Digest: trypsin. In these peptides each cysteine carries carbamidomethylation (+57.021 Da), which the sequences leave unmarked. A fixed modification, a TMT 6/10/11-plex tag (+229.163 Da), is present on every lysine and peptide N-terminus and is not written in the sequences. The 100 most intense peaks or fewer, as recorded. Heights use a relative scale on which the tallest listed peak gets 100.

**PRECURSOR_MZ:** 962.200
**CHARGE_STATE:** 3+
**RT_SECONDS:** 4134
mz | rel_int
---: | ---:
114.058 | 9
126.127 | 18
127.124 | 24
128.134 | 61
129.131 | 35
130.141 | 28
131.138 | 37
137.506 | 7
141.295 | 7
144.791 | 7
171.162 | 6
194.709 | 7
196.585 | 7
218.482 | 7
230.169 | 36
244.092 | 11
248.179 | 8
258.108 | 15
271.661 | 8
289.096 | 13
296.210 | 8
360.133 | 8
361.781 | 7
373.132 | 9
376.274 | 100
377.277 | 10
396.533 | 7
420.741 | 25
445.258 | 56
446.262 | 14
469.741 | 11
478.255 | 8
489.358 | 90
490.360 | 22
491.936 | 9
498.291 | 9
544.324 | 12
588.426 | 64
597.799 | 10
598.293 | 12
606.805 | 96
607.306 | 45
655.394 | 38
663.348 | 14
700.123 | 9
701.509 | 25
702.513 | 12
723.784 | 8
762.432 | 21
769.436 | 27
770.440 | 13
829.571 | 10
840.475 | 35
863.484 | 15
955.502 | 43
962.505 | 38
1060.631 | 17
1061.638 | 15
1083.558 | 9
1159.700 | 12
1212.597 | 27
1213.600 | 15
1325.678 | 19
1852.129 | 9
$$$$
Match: SQPLNADQELVSDVVACQLVIK [0.99]
Calculated mass: 2883.5781 Da
Identified fragments:
y_1	376.274
y_2	489.358
y_3	588.426
tag reporter	128.134
b_2	445.258
b_7	955.502
b_4	655.394
tag reporter	131.138
tag ion	230.169
b_6	840.475
tag reporter	129.131
tag reporter	130.141
b_9	1212.597
b_5	769.436
y_4	701.509
tag reporter	127.124
y_2 iso1	490.360
b_10	1325.678
tag reporter	126.127
y_7	1060.631
internal QE	258.108
y_7 iso1	1061.638
b_9 iso1	1213.600
b_2 iso1	446.262
b_5 iso1	770.440
internal CQ	289.096
y_4 iso1	702.513
y_8	1159.700
internal DQ	244.092
y_5	829.571
y_1 iso1	377.277
b_8	1083.558
internal DQE	373.132
internal ACQ	360.133